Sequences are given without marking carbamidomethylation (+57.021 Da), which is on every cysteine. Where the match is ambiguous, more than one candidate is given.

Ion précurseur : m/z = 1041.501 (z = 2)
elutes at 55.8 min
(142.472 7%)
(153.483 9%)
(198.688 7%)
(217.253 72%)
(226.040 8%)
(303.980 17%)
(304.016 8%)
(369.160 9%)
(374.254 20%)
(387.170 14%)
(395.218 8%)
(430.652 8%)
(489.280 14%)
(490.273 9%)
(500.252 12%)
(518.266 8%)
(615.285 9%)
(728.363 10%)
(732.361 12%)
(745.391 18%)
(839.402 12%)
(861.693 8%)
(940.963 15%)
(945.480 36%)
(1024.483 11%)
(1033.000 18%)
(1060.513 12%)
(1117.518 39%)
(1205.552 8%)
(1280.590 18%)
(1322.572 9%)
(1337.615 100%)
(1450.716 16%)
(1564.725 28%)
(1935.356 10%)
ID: AMTTLNIGYGDAAAQDDARK (prob. 99%)
Theoretical neutral mass: 2080.9848 Da; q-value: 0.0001; Source protein: Guanine nucleotide-binding protein (G protein), alpha transducing activity polypeptide 1 (gnat1, Q90WX6); Residues: 83-102; Organism: Danio rerio; Neutral mass: 2080.987 Da
Peaks accounted for: y3 at 374.254, b4-H2O at 387.170, y4 at 489.280, a5 at 490.273, b5-H2O at 500.252, b5 at 518.266, b6-NH3 at 615.285, b7-NH3 at 728.363, y6 at 732.361, b7 at 745.391, y16(2+) at 839.402, y9 at 945.480, precursor-NH3(2+) at 1033.000, y10 at 1060.513, y11 at 1117.518, y12 at 1280.590, y13 at 1337.615, y14 at 1450.716, y15 at 1564.725

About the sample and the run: The biological source of the sample is Danio rerio. Sample conditions: material: photoreceptor outer segments (retina); genotype: bbs1 knockout; time: adult, 5 months; extract: sucrose gradient enriched outer segments. Protein digestion was performed with trypsin. Acquired on Q Exactive HF with HCD.